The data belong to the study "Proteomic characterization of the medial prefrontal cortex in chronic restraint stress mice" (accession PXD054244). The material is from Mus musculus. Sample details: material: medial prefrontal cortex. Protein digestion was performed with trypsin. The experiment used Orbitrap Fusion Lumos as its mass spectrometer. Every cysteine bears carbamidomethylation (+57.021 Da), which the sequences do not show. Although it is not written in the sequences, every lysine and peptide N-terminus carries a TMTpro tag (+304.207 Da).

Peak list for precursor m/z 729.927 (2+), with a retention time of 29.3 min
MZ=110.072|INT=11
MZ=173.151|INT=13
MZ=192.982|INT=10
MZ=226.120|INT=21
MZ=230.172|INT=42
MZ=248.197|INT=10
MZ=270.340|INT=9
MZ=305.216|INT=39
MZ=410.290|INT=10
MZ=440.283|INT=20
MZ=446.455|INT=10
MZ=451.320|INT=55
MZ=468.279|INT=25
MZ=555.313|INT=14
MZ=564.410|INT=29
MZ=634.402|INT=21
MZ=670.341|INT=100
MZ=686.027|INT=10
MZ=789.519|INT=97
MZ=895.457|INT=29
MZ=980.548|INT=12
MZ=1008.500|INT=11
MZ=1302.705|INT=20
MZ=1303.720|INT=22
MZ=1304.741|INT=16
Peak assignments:
| m/z | ion |
|---|---|
| 226.120 | int PQ |
| 305.216 | intact tag |
| 440.283 | a1 |
| 451.320 | y1 |
| 468.279 | b1 |
| 555.313 | b2 |
| 564.410 | y2 |
| 670.341 | b3 |
| 789.519 | y4 |
| 895.457 | b5 |
Possible peptides:
1. YSDPQIK (confidence 98%)
Modifications: only the fixed ones; Explained intensity: 65%; Source protein: Dedicator of cytokinesis protein 7 (Dock7, Q8R1A4); Organism: Mus musculus; Observed mass: 1457.839 Da